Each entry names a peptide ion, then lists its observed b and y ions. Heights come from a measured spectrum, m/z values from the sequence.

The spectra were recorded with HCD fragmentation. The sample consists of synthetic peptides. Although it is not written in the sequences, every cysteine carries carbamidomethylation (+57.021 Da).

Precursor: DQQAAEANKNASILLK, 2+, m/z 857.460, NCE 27
147.113 / 38 "y1+"
244.093 / 57 "b2+"
260.197 / 73 "y2+"
372.151 / 72 "b3+"
373.281 / 64 "y3+"
443.188 / 78 "b4+"
486.365 / 14 "y4+"
514.226 / 39 "b5+"
571.265 / 17 "b11++"
573.397 / 16 "y5+"
614.781 / 49 "b12++"
636.370 / 23 "y12++"
643.268 / 31 "b6+"
644.434 / 16 "y6+"
671.323 / 25 "b13++"
671.888 / 29 "y13++"
714.305 / 21 "b7+"
727.865 / 29 "b14++"
735.917 / 75 "y14++"
758.477 / 29 "y7+"
784.407 / 9 "b15++"
799.947 / 100 "y15++"
828.348 / 10 "b8+"
886.572 / 22 "y8+"
1000.615 / 48 "y9+"
1070.486 / 5 "b10+"
1071.652 / 89 "y10+"
1141.523 / 13 "b11+"
1200.695 / 84 "y11+"
1228.555 / 29 "b12+"
1271.732 / 91 "y12+"
1341.639 / 31 "b13+"
1342.769 / 61 "y13+"
1454.723 / 30 "b14+"
1470.828 / 15 "y14+"
1567.807 / 18 "b15+"

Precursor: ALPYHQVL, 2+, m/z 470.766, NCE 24
132.102 / 4 "y1+"
185.128 / 16 "b2+"
231.170 / 1 "y2+"
378.706 / 100 "y6++"
435.248 / 1 "y7++"
496.288 / 3 "y4+"
659.351 / 2 "y5+"
756.404 / 53 "y6+"
809.430 / 3 "b7+"

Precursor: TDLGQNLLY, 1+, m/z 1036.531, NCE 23
295.165 / 2 "y2+"
330.166 / 2 "b3+"
515.246 / 10 "b5+"
522.292 / 4 "y4+"
629.289 / 19 "b6+"
650.351 / 3 "y5+"
742.373 / 100 "b7+"
855.457 / 87 "b8+"

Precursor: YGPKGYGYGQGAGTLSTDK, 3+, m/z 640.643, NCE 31
147.113 / 10 "y1+"
221.092 / 10 "b2+"
262.140 / 8 "y2+"
318.145 / 3 "b3+"
362.177 / 2 "b7++"
363.187 / 14 "y3+"
450.219 / 34 "y4+"
503.261 / 6 "b5+"
536.248 / 4 "b10++"
563.304 / 23 "y5+"
564.759 / 10 "b11++"
600.278 / 2 "b12++"
664.351 / 15 "y6+"
666.325 / 20 "b6+"
721.373 / 100 "y7+"
723.346 / 42 "b7+"
792.410 / 31 "y8+"
849.431 / 96 "y9+"
850.418 / 28 "y17++"
886.409 / 29 "b8+"
887.408 / 13 "b18++"
943.431 / 21 "b9+"
977.490 / 6 "y10+"
1034.511 / 11 "y11+"
1071.489 / 14 "b10+"
1128.511 / 5 "b11+"

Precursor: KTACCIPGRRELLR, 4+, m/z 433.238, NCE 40
175.119 / 100 "y1+"
288.203 / 9 "y2+"
301.187 / 3 "b3+"
332.874 / 7 "y8+++"
343.719 / 7 "y5++"
401.287 / 19 "y3+"
421.770 / 7 "y6++"
423.912 / 10 "y10+++"
461.218 / 3 "b4+"
477.255 / 62 "y11+++"
498.807 / 55 "y8++"
500.934 / 83 "y12+++"
519.278 / 3 "b13+++"
530.330 / 19 "y4+"
534.617 / 84 "y13+++"
555.349 / 12 "y9++"
635.364 / 28 "y10++"
715.379 / 38 "y11++"
721.871 / 5 "b12++"
750.898 / 16 "y12++"

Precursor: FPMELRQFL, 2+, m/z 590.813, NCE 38
132.102 / 6 "y1+"
245.128 / 10 "b2+"
279.170 / 2 "y2+"
376.169 / 2 "b3+"
451.731 / 3 "b7++"
505.212 / 1 "b4+"
517.279 / 8 "y8++"
563.330 / 11 "y4+"
676.414 / 38 "y5+"
774.397 / 3 "b6+"
805.457 / 58 "y6+"
902.455 / 4 "b7+"
936.497 / 100 "y7+"
1033.550 / 32 "y8+"

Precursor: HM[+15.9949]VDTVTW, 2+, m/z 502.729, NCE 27
205.097 / 99 "y1+"
285.102 / 15 "b2+"
300.626 / 2 "b5++"
306.145 / 100 "y2+"
350.160 / 1 "b6++"
384.170 / 6 "b3+"
400.684 / 13 "b7++"
499.197 / 9 "b4+"
600.245 / 28 "b5+"
699.313 / 69 "b6+"
800.361 / 55 "b7+"

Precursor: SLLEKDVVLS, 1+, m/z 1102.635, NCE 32
201.123 / 25 "b2+"
314.207 / 29 "b3+"
443.250 / 24 "b4+"
571.345 / 15 "b5+"
660.393 / 12 "y6+"
686.372 / 100 "b6+"
785.440 / 83 "b7+"
789.435 / 2 "y7+"
884.509 / 40 "b8+"
997.593 / 20 "b9+"